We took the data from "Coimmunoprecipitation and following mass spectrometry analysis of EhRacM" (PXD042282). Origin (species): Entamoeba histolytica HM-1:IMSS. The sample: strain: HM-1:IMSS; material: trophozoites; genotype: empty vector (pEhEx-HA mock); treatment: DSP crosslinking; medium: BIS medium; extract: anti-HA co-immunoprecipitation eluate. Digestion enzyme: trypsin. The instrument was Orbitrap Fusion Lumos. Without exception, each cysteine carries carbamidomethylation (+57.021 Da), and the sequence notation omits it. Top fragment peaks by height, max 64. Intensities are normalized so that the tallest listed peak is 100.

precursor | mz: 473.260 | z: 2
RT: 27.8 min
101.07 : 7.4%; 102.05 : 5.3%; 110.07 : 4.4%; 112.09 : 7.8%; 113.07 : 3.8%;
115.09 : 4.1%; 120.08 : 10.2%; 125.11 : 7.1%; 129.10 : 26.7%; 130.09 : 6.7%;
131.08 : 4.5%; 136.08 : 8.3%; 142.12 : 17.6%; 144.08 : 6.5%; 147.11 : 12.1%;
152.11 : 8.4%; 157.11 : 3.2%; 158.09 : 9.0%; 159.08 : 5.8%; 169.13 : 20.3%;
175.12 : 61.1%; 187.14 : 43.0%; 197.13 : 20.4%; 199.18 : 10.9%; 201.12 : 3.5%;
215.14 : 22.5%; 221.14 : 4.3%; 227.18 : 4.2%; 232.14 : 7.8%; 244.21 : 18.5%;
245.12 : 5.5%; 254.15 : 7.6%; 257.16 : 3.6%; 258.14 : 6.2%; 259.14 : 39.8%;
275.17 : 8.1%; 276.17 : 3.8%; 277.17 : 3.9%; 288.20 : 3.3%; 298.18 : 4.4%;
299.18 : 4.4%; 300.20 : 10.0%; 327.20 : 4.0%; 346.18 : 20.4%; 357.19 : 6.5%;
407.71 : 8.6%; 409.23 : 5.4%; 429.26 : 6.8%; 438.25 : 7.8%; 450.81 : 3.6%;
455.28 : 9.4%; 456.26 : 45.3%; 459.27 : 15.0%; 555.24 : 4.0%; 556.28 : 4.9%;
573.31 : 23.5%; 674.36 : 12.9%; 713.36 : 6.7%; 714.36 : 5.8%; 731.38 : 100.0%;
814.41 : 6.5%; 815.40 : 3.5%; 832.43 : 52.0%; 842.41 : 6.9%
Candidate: LTGTNLNGR, 0.99
Modifications: none | Chemical formula: C38H68N14O14 | Monoisotopic mass: 944.5039 Da | Share of listed intensity explained: 55% | Protein's organism: Entamoeba histolytica | Residues whose order the peaks leave open: none
Matched peaks: 112.09 R-NH3 immonium | 131.08 TG-CO internal | 157.11 y1-H2O | 158.09 y1-NH3 | 159.08 TG internal | 175.12 y1 | 187.14 a2 | 197.13 b2-H2O | 215.14 b2 | 232.14 y2 | 254.15 b3-H2O | 346.18 y3 | 357.19 y7-H2O++ | 407.71 y8-H2O++ | 459.27 y4 | 556.28 y5-NH3 | 573.31 y5 | 674.36 y6 | 713.36 y7-H2O | 714.36 y7-NH3 | 731.38 y7 | 814.41 y8-H2O | 815.40 y8-NH3 | 832.43 y8